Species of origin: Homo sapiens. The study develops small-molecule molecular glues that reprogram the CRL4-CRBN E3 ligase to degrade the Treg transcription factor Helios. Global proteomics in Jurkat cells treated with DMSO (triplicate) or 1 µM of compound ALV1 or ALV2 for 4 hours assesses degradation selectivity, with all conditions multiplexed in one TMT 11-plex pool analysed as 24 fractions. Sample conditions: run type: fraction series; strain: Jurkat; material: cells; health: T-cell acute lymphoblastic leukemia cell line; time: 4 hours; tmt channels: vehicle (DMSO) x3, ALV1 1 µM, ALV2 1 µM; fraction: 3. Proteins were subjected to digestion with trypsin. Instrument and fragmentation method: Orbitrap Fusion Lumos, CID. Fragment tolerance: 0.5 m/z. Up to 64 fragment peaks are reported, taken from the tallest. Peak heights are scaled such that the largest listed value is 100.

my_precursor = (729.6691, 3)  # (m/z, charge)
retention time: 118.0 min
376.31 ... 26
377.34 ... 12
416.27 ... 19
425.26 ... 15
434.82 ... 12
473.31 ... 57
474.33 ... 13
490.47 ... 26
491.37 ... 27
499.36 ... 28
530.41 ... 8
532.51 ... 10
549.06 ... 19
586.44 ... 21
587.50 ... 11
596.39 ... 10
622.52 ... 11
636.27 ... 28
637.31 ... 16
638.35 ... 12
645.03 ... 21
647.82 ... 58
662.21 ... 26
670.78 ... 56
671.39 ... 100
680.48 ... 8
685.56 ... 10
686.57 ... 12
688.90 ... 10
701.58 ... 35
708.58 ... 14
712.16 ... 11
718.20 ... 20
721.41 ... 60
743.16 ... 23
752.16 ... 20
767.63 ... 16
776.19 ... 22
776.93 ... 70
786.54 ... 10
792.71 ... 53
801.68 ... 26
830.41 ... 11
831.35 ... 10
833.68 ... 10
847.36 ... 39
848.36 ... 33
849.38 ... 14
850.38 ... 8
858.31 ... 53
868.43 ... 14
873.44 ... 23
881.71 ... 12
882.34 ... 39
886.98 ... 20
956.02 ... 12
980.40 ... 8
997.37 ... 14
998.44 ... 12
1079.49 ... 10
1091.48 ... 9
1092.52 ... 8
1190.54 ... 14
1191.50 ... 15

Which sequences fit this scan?
YNFPNPNPFVEDDM(ox)DK(tmt) (prob. 99%)

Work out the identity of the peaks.
670.78 y9++
847.36 b7
882.34 y13++
499.36 y6++
636.27 b5
491.37 y2
376.31 y1
425.26 b3
1190.54 b10
997.37 y6
868.43 y5
434.82 y5++
830.41 b7-NH3
622.52 y8++
1079.49 y7-NH3
833.68 y12++
1091.48 b9
980.40 y6-NH3